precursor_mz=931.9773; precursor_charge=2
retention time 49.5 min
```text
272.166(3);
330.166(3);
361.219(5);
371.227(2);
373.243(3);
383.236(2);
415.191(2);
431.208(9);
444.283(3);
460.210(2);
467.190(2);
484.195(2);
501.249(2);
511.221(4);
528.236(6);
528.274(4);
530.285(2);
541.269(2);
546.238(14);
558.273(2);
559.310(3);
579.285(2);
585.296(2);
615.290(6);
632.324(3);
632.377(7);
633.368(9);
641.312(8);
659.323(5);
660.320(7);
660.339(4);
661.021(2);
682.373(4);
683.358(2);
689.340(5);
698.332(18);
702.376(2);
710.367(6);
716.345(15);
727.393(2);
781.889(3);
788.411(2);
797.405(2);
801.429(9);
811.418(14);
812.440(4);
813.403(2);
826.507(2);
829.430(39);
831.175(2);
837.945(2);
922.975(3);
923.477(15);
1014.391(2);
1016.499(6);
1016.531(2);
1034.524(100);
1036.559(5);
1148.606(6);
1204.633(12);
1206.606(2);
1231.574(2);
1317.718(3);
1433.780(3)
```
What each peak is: {"y3+": 361.219, "y6+": 632.377, "y9+": 1034.524, "y11+": 1204.633, "y12+": 1317.718, "y15++": 837.945, "b4+": 431.208, "b5+": 546.238, "b6+": 659.323, "b7+": 716.345, "b8+": 829.430, "b11+": 1231.574, "b5-H2O+": 528.236, "b6-H2O+": 641.312, "b7-H2O+": 698.332, "b8-H2O+": 811.418, "a8+": 801.429, "precursor-H2O++": 922.975, "precursor-NH3++": 923.477, "int(SLE)": 330.166}
Likeliest peptide: TSLEDLGLPDW(kyn)GTLSVR, moderate, 80%; else other, very weak, 20%

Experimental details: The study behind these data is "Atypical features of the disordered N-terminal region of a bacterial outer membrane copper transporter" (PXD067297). The sample material stems from Caulobacter vibrioides NA1000. Experimental condition: strain: NA1000; medium: PYE. Peptides were generated by digestion with trypsin. These spectra were measured on timsTOF Pro.